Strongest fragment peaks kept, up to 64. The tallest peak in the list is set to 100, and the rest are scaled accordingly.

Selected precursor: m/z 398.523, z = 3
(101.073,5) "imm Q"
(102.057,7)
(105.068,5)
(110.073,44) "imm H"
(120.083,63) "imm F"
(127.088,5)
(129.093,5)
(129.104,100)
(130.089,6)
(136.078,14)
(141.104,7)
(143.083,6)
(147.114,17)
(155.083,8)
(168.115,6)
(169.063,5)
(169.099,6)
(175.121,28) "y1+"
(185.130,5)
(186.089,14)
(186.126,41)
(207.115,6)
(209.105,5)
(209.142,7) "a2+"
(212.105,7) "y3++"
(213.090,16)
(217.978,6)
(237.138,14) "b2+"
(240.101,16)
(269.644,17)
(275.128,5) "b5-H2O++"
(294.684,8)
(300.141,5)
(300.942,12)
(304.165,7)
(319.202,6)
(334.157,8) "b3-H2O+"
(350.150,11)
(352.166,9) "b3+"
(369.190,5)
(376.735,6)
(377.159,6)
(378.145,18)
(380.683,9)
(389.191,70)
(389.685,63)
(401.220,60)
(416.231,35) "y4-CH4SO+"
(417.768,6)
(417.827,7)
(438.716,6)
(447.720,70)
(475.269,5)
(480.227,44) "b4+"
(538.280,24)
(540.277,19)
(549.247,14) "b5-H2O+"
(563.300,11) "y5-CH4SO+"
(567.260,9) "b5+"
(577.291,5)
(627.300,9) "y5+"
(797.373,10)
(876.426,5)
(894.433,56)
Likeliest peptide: HVDQSFGM(+15.99)TR (prob. 0.99)
PTMs: oxidation on M8
Chemical formula: C49H76N16O17S
Monoisotopic mass: 1192.5295 Da

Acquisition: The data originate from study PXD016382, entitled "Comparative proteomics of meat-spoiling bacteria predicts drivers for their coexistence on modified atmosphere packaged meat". Sample conditions: material: bacterial cells; medium: meat simulation medium; time: exponential growth phase. The protease here was trypsin. Tandem mass spectra were obtained on Q Exactive HF-X by means of HCD fragmentation.